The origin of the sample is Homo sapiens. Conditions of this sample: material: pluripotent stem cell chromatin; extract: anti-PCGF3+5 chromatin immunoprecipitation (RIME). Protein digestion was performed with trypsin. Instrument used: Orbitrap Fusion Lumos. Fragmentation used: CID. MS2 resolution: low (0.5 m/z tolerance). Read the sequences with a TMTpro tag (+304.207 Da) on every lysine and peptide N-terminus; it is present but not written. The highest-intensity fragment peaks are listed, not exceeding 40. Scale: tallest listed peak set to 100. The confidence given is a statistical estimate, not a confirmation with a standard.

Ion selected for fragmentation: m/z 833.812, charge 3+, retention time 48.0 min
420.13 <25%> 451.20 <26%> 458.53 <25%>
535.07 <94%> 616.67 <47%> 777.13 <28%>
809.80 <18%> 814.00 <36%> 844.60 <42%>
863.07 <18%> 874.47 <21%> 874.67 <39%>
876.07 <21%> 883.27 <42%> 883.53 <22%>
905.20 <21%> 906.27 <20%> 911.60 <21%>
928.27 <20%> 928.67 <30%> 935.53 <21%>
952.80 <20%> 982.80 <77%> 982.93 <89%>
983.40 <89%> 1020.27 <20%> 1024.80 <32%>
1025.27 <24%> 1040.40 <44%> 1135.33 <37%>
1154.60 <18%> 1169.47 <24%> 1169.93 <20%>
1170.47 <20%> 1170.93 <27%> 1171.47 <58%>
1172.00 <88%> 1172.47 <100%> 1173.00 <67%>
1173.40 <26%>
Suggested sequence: DDPSQSANLLAEAKK
Conf.: high
Mods: only the fixed ones | Explained intensity: 27% | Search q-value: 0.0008 | Protein: Immunoglobulin G-binding protein A (spa, P38507) | Organism: Staphylococcus aureus | Residues whose order the peaks leave open: P3-L9, A11-A13
Marked peaks: 535.07 (b2) | 983.40 (y13++) | 616.67 (b9++) | 1040.40 (y14++) | 883.27 (y2) | 1024.80 (b14++) | 451.20 (y1) | 420.13 (b1) | 1154.60 (y5)